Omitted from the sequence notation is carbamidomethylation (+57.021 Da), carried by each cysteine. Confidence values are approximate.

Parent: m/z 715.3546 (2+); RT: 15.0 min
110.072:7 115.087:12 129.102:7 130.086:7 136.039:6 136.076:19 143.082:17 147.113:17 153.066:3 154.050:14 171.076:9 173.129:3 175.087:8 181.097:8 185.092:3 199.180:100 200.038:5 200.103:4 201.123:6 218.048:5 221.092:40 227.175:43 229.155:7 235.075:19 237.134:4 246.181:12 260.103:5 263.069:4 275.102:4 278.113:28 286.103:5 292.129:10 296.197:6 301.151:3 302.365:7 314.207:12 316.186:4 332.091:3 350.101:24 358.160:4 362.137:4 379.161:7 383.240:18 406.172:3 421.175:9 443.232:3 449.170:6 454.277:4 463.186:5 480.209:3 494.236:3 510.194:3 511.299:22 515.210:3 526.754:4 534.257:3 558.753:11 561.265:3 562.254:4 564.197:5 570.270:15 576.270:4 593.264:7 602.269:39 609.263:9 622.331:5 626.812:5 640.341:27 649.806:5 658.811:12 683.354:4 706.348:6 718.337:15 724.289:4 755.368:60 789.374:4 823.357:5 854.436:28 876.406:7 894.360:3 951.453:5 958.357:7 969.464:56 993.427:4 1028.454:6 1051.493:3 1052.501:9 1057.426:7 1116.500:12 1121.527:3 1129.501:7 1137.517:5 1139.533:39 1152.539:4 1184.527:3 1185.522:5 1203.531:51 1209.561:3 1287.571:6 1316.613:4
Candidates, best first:
1. ILSM[+15.9949]DVDEGAHVK (very strong, 99%)
Monoisotopic mass: 1428.6919 Da; Mass error: +1.9 ppm; Intensity explained: 67%; Bonds covered: 12 of 12; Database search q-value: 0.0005; Observed mass: 1428.695 Da
Assignments:
  110.07 H immonium
  129.10 y1-H2O
  130.09 y1-NH3
  147.11 y1
  173.13 internal-LS-CO
  199.18 a2
  201.12 internal-LS
  227.18 b2
  229.16 y2-NH3
  235.08 internal-SM[+15.9949]
  237.13 internal-HV
  246.18 y2
  263.07 internal-M[+15.9949]D
  296.20 b3-H2O
  314.21 b3
  332.09 internal-SM[+15.9949]D-H2O
  350.10 internal-SM[+15.9949]D
  362.14 internal-M[+15.9949]DV
  383.24 y3
  443.23 b4-H2O
  449.17 internal-SM[+15.9949]DV
  454.28 y4
  463.19 internal-LSM[+15.9949]D
  511.30 y5
  526.75 y10-CH4SO++
  558.75 y10++
  570.27 y11-CH4SO++
  576.27 b5
  593.26 y11-H2O++
  602.27 y11++
  622.33 y6-H2O
  626.81 y12-CH4SO++
  640.34 y6
  649.81 y12-H2O++
  658.81 y12++
  683.35 precursor-CH4SO++
  706.35 precursor-H2O++
  755.37 y7
  854.44 y8
  951.45 y9-H2O
  969.46 y9
  1052.50 y10-CH4SO
  1116.50 y10
  1139.53 y11-CH4SO
  1184.53 b11
  1185.52 y11-H2O
  1203.53 y11
  1316.61 y12
Likely co-fragmented peptide: YQNFSAPSSGADGK [z=2] - b2 292.13, b3 406.17, y8 718.34, y9 789.37, y10 876.41, y12 1137.52

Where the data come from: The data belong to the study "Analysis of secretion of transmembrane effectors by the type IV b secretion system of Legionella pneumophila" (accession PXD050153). The biological material was derived from Legionella pneumophila. Digest: trypsin. Run on Q Exactive, fragmented with HCD.